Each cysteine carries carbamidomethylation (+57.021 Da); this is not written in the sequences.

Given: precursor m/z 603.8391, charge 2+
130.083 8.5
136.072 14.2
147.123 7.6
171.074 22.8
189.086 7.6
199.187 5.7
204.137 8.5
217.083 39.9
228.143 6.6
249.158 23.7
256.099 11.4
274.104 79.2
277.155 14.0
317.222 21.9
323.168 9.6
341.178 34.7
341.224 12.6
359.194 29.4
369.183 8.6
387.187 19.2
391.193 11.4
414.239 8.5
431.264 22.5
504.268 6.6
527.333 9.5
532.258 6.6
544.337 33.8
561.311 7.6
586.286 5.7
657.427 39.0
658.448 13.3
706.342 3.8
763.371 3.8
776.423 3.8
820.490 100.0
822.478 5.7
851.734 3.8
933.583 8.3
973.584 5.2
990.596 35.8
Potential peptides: {"TDGIYIINLGK": "very strong, 99%"}
Modified residues: none
Calculated mass: 1205.6656 Da
Error: -1.6 ppm
Share of listed intensity explained: 71%
Backbone bonds with an ion: 8 of 10
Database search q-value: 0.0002
Peak labels: y7 820.490; b3 274.104; b2 217.083; y6 657.427; y9 990.596; y5 544.337; a4 359.194; internal IY-CO 249.158; y4 431.264; y3 317.222; b4 387.187; internal IY 277.155; b4-H2O 369.183; y2 204.137; y4-NH3 414.239; y8 933.583; a2 189.086; y9-NH3 973.584; b7 776.423

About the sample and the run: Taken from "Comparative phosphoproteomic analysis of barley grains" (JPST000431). Conditions of this sample: organism: Hordeum vulgare; material: seed embryo; extract: phosphopeptide enrichment (HAMMOC). Enzymatic digestion was performed using trypsin. Tandem mass spectra were obtained on TripleTOF 5600.